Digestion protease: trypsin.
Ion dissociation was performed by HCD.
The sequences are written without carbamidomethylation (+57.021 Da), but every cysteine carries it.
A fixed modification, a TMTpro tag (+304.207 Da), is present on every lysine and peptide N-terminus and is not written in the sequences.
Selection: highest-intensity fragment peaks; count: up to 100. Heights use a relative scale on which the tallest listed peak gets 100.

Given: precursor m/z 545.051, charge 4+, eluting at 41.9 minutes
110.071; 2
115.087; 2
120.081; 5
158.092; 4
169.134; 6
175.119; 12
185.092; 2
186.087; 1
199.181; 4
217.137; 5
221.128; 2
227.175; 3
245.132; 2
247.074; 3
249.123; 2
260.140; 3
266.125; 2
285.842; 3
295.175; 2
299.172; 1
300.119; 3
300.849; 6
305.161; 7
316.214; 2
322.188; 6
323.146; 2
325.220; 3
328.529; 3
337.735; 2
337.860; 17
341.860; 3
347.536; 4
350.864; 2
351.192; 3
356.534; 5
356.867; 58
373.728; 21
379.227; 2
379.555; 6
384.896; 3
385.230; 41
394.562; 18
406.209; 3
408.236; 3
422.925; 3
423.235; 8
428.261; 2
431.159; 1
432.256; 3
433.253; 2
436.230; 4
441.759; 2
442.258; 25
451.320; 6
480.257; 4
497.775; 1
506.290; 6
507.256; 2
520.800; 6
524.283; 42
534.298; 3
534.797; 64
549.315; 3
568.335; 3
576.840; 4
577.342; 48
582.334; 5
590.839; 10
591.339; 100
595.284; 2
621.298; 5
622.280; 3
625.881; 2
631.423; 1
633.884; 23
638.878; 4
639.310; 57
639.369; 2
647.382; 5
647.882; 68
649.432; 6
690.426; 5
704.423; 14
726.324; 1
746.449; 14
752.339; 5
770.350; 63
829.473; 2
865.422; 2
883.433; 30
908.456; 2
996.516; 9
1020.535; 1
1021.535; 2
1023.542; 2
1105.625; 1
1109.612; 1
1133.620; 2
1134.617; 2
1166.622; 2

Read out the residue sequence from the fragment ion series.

The neutral mass of the precursor (m/z 545.051, 4+) is 2176.175 Da.

y series from the C-terminal end, starting value H2O + H+ (19.018):
y1 175.119: +156.101 = R
y2 322.188: +147.069 = F
y3 423.235: +101.047 = T
y4 524.283: +101.048 = T
y5 639.310: +115.027 = D
y6 770.350: +131.040 = M
y7 883.433: +113.083 = L/I
y8 996.516: +113.083 = L/I
y9 1109.612: +113.096 = L/I
y10 1166.622: +57.010 = G
Mass difference, last y ion to MH+: 1010.56 = a stretch that the mass alone does not identify

b fragments, read from the N-terminus, starting with one proton (1.007):
b? 631.423: +630.416 = a stretch that the mass alone does not identify
b? 746.449: +115.026 = tentatively D

The complement of y 1166.622 lies 265.12 from b 746.449: perhaps H + Q (order unknown)

Putting the steps together: [gap 630.416][gap 115.026][gap 265.12]GLLLMDTTFR. This is not a full sequence. L stands for leucine or isoleucine, which have the same mass.

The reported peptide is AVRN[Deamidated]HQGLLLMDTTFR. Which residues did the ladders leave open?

630.416: [TMTpro]-AVR, 630.414 by calculation
115.026: N[Deamidated], 115.027 by calculation
265.12: HQ, 265.117 by calculation
Peptide mass: 2176.175 Da (calculated).

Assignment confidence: 99%
Fragment ions: 110.071: H immonium | 120.081: F immonium | 158.092: y1-NH3 | 175.119: y1 | 186.087: int(QG) | 199.181: int(LL-CO) | 217.137: int(LM-CO) | 221.128: int(TF-CO) | 227.175: int(LL) | 245.132: int(LM) | 247.074: int(MD) | 249.123: int(TF) | 266.125: int(HQ) | 295.175: b5^3+ | 299.172: int(QGL) | 305.161: y2-NH3 | 316.214: b3^2+ | 322.188: y2 | 323.146: int(HQG) | 337.860: b6^3+ | 356.867: b7^3+ | 373.728: b4^2+ | 394.562: b8^3+ | 406.209: y3-NH3 | 423.235: y3 | 432.256: b9^3+ | 433.253: b5-H2O^2+ | 436.230: int(HQGL) | 442.258: b5^2+ | 497.775: b6-NH3^2+ | 506.290: b6^2+ | 507.256: y4-NH3 | 524.283: y4 | 534.797: b7^2+ | 582.334: b8-H2O^2+ | 591.339: b8^2+ | 621.298: y5-H2O | 622.280: y5-NH3 | 631.423: b3 | 638.878: b9-H2O^2+ | 639.310: y5 | 639.369: b9-NH3^2+ | 647.882: b9^2+ | 704.423: b10^2+ | 746.449: b4 | 752.339: y6-H2O | 770.350: y6 | 865.422: y7-H2O | 883.433: y7 | 996.516: y8 | 1109.612: y9 | 1166.622: y10